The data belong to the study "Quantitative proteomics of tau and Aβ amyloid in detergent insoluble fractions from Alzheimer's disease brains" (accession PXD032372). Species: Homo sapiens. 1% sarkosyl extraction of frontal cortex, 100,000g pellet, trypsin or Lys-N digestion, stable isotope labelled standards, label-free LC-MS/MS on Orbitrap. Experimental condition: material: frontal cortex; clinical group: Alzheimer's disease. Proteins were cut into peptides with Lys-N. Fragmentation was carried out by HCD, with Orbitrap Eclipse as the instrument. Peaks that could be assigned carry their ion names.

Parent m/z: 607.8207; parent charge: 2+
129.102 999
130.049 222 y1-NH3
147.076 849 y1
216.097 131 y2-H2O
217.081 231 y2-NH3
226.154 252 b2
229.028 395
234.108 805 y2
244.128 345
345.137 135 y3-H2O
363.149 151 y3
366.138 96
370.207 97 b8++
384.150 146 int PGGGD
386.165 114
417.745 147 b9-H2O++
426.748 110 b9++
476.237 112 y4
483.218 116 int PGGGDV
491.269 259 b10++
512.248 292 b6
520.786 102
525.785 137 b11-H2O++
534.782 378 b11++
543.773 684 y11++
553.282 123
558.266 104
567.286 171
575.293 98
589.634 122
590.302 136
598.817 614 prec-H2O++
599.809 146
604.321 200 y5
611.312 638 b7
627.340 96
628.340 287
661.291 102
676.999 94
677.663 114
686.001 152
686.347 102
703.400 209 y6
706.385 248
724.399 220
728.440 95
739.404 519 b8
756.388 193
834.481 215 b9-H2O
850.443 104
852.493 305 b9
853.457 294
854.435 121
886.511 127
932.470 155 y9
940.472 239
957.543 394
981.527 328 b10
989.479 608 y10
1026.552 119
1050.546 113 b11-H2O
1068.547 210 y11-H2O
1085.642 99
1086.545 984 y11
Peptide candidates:
1) KPGGGDVKIESQ (99%)
Modified residues: none; Calculated mass: 1213.6303 Da; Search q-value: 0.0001; Protein match: Microtubule-associated protein 4 (MAP4, P27816); Species: Homo sapiens; Residues whose order the peaks leave open: G4-D6